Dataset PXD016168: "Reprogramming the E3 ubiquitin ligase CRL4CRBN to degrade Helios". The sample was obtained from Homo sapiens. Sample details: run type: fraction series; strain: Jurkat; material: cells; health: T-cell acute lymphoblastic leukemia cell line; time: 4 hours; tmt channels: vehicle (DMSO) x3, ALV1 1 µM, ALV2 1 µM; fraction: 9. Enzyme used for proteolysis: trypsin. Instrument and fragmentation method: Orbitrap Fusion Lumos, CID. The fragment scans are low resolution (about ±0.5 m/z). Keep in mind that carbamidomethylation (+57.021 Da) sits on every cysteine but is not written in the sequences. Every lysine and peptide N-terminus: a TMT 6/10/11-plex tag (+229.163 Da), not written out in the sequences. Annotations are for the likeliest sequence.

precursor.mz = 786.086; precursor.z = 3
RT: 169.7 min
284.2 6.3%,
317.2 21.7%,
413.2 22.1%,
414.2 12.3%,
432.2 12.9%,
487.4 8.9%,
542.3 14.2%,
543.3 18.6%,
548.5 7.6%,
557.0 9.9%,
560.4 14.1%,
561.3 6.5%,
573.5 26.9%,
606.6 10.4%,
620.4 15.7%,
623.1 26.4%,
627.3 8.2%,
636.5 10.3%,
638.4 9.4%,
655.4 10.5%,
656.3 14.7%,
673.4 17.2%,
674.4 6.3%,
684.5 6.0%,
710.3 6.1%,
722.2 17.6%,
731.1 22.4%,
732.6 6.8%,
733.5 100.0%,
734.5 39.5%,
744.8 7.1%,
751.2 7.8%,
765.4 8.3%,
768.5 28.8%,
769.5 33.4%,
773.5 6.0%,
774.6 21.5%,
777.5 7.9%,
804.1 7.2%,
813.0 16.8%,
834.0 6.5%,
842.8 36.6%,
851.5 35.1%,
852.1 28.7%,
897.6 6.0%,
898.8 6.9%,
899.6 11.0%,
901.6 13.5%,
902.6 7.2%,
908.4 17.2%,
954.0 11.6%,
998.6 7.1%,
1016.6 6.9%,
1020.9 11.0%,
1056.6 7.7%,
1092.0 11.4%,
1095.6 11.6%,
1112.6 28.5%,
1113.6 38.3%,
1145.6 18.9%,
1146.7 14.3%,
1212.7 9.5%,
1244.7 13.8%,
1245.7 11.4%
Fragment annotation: none
Sequence: none found